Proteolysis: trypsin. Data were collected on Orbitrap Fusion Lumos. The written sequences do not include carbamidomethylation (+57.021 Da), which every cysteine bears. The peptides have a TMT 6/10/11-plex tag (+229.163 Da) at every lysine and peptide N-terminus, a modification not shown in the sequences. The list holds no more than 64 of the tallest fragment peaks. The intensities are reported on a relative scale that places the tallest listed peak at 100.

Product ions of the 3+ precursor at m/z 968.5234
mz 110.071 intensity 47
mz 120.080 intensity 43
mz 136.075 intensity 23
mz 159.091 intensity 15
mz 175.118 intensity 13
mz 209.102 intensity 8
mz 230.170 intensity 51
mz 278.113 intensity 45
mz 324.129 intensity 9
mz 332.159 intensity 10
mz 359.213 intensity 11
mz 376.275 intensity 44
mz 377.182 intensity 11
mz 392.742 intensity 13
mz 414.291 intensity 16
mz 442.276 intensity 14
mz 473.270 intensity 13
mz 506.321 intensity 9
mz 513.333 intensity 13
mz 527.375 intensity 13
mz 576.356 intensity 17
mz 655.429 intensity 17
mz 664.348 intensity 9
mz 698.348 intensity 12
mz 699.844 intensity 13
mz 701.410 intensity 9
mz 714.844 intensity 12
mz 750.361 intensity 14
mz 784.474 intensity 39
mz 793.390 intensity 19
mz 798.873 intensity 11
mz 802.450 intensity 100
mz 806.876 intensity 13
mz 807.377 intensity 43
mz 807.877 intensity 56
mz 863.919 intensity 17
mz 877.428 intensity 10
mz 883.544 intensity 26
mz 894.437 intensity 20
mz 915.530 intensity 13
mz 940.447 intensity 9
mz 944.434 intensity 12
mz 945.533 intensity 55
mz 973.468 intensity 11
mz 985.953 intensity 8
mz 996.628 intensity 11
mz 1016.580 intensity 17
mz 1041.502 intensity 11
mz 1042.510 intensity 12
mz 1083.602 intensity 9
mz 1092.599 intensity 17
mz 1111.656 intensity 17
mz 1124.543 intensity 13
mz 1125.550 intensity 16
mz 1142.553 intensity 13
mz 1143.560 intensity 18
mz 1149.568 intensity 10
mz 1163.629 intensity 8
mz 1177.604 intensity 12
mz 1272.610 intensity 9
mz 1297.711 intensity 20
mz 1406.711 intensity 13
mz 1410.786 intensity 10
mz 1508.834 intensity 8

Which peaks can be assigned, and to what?
y1	376.275
y2	513.333
y4	701.410
y6	945.533
y6++	473.270
y7	1092.599
y8	1163.629
y10	1406.711
b2	414.291
b3	527.375
b4	655.429
b5	784.474
b6	883.544
b7	996.628
b8	1111.656
b10	1297.711
b11	1410.786
internal PFS	332.159
H immonium	110.071
F immonium	120.080
tag ion	230.170

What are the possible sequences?
AILQEVLDADLSNEAFPFSTHK
Confidence: 99%